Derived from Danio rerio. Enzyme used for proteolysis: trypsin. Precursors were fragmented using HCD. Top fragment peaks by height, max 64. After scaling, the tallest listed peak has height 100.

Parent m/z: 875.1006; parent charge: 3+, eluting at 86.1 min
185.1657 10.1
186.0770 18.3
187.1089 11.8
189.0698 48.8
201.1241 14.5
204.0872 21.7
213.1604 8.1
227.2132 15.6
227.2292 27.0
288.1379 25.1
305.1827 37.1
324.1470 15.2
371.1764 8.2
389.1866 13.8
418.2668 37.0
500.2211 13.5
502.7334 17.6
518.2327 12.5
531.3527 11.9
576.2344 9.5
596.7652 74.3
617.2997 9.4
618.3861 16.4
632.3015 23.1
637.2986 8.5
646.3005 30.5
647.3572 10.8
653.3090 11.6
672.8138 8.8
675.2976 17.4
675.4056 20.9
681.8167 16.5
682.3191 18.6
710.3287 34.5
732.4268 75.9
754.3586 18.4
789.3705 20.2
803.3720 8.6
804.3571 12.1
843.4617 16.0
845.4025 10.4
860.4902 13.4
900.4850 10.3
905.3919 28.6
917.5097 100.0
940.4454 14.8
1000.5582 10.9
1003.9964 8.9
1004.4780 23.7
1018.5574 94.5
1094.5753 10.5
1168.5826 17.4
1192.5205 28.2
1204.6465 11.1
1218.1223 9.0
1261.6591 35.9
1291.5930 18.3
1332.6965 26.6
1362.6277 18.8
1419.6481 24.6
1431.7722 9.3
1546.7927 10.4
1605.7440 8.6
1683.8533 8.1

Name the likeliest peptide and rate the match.
* GMVTEVHWHDVAGWTGQGGSLLGTK (prob. 0.99)

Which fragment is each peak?
| m/z | ion |
|---|---|
| 305.18 | y3 |
| 418.27 | y4 |
| 531.35 | y5 |
| 618.39 | y6 |
| 675.41 | y7 |
| 732.43 | y8 |
| 860.49 | y9 |
| 917.51 | y10 |
| 1018.56 | y11 |
| 1204.65 | y12 |
| 1261.66 | y13 |
| 1332.70 | y14 |
| 1431.77 | y15 |
| 1546.79 | y16 |
| 1683.85 | y17 |
| 1004.00 | y19 2+ |
| 1168.58 | y22 2+ |
| 1218.12 | y23 2+ |
| 189.07 | b2 |
| 288.14 | b3 |
| 389.19 | b4 |
| 518.23 | b5 |
| 617.30 | b6 |
| 754.36 | b7 |
| 940.45 | b8 |
| 1192.52 | b10 |
| 596.77 | b10 2+ |
| 1291.59 | b11 |
| 646.30 | b11 2+ |
| 1362.63 | b12 |
| 681.82 | b12 2+ |
| 1419.65 | b13 |
| 710.33 | b13 2+ |
| 1605.74 | b14 |
| 803.37 | b14 2+ |
| 201.12 | y4-NH3 2+ |
| 843.46 | y9-NH3 |
| 900.49 | y10-NH3 |
| 1000.56 | y11-H2O |
| 371.18 | b4-H2O |
| 500.22 | b5-H2O |
| 637.30 | b11-H2O 2+ |
| 672.81 | b12-H2O 2+ |
| 324.15 | HW internal |
| 576.23 | HWHD internal |
| 682.32 | b12 2+ isotope |

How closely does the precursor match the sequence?
The deviation from the calculated m/z of 875.0956 is +5.7 ppm.

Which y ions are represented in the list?
y3, y4, y5, y6, y7, y8, y9, y10, y11, y12, y13, y14, y15, y16, y17, y19, y22 and y23.